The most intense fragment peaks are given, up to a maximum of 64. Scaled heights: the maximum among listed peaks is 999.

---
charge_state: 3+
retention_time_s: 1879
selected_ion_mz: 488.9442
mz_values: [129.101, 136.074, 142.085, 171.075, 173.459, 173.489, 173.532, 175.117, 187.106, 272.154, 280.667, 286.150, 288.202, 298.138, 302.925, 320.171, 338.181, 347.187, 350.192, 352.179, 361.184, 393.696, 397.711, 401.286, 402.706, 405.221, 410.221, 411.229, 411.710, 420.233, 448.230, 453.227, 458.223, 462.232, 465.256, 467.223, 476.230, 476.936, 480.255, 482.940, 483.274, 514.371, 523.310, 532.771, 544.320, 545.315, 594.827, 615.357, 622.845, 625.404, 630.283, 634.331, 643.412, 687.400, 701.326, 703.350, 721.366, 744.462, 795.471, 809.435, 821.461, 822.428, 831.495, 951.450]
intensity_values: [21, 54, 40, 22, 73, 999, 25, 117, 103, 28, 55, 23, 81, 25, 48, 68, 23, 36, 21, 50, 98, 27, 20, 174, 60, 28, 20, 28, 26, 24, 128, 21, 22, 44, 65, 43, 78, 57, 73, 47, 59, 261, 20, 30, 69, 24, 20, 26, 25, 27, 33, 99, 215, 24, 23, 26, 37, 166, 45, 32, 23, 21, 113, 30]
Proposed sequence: RYQK[Carboxymethyl]STELLIR
How sure: 75%
Observed mass: 1463.811 Da
Peaks accounted for: 514.371 [y4]; 643.412 [y5]; 401.286 [y3]; 744.462 [y6]; 448.230 [b3]; 175.117 [y1]; 831.495 [y7]; 634.331 [b4]; 361.184 [b5 2+]; 288.202 [y2]; 476.230 [b7 2+]; 320.171 [b2]; 402.706 [b6-H2O 2+]; 483.274 [precursor-H2O 3+ isotope]; 136.074 [Y immonium]; 352.179 [b5-H2O 2+]; 482.940 [precursor-H2O 3+]; 467.223 [b7-H2O 2+]; 721.366 [b5]; 951.450 [b7]; 532.771 [b8 2+]; 625.404 [y5-H2O]; 703.350 [b5-H2O]; 411.710 [b6 2+]; 420.233 [a3]

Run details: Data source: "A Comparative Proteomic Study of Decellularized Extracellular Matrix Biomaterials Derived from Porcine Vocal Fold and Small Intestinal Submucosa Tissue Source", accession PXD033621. Sample: Sus scrofa. The sample: material: small intestinal submucosa; treatment: decellularized (commercial). Peptides were produced with trypsin as the protease. Which instrument? Orbitrap Fusion.